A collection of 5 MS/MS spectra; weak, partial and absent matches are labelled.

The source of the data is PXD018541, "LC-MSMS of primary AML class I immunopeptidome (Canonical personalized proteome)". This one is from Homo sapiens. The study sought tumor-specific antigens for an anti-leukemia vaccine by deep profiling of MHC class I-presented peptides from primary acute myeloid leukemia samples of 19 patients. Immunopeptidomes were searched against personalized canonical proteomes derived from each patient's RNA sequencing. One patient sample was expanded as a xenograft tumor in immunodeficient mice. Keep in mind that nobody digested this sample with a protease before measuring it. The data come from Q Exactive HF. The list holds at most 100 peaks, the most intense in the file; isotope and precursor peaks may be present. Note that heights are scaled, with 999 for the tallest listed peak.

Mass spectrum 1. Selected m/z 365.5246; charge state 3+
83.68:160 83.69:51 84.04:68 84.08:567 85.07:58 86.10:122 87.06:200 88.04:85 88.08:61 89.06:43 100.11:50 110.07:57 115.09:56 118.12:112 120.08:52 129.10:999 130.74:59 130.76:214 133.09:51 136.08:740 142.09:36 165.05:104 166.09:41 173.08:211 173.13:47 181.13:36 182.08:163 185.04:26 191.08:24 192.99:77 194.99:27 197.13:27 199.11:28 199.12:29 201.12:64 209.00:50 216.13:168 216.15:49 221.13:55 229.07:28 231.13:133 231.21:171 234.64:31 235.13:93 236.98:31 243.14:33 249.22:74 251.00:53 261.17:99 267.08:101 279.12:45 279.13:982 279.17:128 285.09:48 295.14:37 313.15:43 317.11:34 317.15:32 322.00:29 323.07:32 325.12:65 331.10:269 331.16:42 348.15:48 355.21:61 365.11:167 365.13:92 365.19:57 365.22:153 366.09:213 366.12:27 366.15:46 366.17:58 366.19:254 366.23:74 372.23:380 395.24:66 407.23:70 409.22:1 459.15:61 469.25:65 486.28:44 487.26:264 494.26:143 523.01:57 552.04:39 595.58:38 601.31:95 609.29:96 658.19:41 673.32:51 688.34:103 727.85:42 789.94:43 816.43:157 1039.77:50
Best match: RSKNDSKPY - 0.99
Mass error: +0.3 ppm
Interpreted peaks: 182.08 = y1; 279.13 = y2; 407.23 = y3; 494.26 = y4; 609.29 = y5; 372.23 = b3; 486.28 = b4; 601.31 = b5; 688.34 = b6; 816.43 = b7; 355.21 = b3-NH3; 469.25 = b4-NH3; 234.64 = b4-H2O++; 235.13 = b4-NH3++; 216.15 = a2; 313.15 = internal-DSK-H2O; 317.11 = internal-NDS; 331.16 = internal-DSK; 84.08 = Imm-K-NH3; 87.06 = Imm-N; 88.04 = Imm-D; 136.08 = Imm-Y

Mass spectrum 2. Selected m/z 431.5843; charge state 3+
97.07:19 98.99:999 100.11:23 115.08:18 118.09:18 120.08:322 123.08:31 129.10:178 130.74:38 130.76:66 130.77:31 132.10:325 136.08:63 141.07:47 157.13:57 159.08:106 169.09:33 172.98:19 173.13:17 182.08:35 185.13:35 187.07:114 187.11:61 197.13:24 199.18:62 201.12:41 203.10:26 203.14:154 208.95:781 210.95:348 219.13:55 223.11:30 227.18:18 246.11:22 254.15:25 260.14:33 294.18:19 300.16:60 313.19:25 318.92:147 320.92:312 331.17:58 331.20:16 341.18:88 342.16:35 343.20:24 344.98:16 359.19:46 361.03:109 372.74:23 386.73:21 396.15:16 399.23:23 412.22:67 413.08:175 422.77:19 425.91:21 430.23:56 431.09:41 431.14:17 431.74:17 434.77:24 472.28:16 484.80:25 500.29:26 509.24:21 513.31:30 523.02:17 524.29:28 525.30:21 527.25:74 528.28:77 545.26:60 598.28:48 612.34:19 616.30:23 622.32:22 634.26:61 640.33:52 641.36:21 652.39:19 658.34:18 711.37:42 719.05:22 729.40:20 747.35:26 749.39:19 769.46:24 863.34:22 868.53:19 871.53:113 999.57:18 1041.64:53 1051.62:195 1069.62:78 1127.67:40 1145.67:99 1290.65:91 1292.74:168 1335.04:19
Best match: REIELKVMKF - 0.90
Mass error: -0.9 ppm
Protein match: U2 snRNP-associated SURP motif-containing protein (U2SURP, O15042)
Taxon: Homo sapiens
Interpreted peaks: 294.18 = y2; 524.29 = y4; 652.39 = y5; 399.23 = b3; 528.28 = b4; 641.36 = b5; 769.46 = b6; 868.53 = b7; 434.77 = b7++; 999.57 = b8; 500.29 = b8++; 1127.67 = b9; 425.91 = precursor-NH3+++; 1292.74 = precursor; 120.08 = Imm-F

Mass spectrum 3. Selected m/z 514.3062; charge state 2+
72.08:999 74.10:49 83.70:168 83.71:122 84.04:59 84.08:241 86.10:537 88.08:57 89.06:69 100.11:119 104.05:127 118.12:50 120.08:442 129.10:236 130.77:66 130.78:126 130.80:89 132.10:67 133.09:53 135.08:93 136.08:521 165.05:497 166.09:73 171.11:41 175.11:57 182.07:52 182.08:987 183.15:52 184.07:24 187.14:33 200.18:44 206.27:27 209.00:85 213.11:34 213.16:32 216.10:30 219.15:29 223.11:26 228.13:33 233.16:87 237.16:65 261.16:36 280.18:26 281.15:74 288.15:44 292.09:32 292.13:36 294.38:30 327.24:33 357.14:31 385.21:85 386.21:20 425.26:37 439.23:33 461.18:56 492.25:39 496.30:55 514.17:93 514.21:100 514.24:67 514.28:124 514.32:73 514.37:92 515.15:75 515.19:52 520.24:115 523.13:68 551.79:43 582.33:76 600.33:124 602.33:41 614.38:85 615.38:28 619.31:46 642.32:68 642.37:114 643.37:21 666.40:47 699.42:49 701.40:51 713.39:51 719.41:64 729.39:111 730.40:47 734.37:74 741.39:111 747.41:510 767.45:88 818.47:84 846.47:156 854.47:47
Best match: FLTAVAHRL - 0.80
Interpreted peaks: 132.10 = y1; 425.26 = y3; 496.30 = y4; 666.40 = y6; 767.45 = y7; 261.16 = b2; 233.16 = a2; 72.08 = Imm-V; 86.10 = Imm-L/I; 120.08 = Imm-F

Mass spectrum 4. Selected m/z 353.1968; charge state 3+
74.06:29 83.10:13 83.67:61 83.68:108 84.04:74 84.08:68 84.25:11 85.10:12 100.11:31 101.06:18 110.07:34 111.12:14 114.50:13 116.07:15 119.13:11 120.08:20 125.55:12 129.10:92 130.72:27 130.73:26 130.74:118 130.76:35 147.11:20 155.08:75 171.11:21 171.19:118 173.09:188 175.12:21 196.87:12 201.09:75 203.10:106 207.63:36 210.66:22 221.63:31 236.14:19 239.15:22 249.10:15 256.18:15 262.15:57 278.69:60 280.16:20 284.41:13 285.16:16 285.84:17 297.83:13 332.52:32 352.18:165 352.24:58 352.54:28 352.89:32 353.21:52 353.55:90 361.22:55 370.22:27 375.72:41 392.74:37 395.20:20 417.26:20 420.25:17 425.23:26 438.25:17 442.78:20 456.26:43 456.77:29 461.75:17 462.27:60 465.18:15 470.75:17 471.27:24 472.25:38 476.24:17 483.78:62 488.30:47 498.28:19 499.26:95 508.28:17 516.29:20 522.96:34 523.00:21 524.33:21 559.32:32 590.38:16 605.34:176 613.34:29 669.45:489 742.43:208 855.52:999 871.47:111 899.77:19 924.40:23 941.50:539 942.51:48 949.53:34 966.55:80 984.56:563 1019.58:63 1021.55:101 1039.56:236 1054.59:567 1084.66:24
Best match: VRNEPTVSR - 0.90
Mass error: +0.9 ppm
Protein match: E3 SUMO-protein ligase RanBP2 (RANBP2, P49792)
Taxon: Homo sapiens
Interpreted peaks: 175.12 = y1; 262.15 = y2; 361.22 = y3; 462.27 = y4; 559.32 = y5; 280.16 = y5++; 256.18 = b2; 370.22 = b3; 499.26 = b4; 470.75 = y8-H2O++; 239.15 = b2-NH3; 120.08 = b2-NH3++; 471.27 = a4; 74.06 = Imm-T; 84.04 = Imm-E-H2O

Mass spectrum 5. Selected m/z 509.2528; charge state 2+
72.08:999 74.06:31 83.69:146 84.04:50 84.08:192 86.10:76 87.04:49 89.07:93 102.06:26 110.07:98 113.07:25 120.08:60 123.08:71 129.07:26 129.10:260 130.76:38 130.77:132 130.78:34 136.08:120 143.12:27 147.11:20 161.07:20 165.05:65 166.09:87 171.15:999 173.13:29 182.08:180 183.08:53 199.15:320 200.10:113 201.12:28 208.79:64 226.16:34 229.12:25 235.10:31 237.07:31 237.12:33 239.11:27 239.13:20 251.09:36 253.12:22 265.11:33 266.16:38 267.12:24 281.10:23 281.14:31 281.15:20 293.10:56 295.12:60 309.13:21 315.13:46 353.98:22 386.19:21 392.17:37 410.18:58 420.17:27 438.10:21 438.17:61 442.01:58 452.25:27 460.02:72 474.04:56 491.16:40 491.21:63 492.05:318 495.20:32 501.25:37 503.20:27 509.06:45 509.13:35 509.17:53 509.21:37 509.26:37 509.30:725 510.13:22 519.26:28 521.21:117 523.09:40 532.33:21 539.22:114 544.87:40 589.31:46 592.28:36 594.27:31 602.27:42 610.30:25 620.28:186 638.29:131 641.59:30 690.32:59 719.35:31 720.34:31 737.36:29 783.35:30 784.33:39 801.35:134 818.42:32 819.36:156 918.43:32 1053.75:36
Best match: VVEGNHTVY - 0.99
Mass error: -1.6 ppm
Protein match: Cytohesin-1 (CYTH1, Q15438)
Taxon: Homo sapiens
Interpreted peaks: 182.08 = y1; 281.15 = y2; 519.26 = y4; 690.32 = y6; 819.36 = y7; 918.43 = y8; 199.15 = b2; 737.36 = b7; 501.25 = y4-H2O; 801.35 = y7-H2O; 719.35 = b7-H2O; 818.42 = b8-H2O; 171.15 = a2; 173.13 = internal-TV-CO; 201.12 = internal-TV; 229.12 = internal-VE; 239.11 = internal-HT; 309.13 = internal-GNH; 410.18 = internal-GNHT; 438.17 = internal-EGNH; 72.08 = Imm-V; 74.06 = Imm-T; 84.04 = Imm-E-H2O; 102.06 = Imm-E; 110.07 = Imm-H; 136.08 = Imm-Y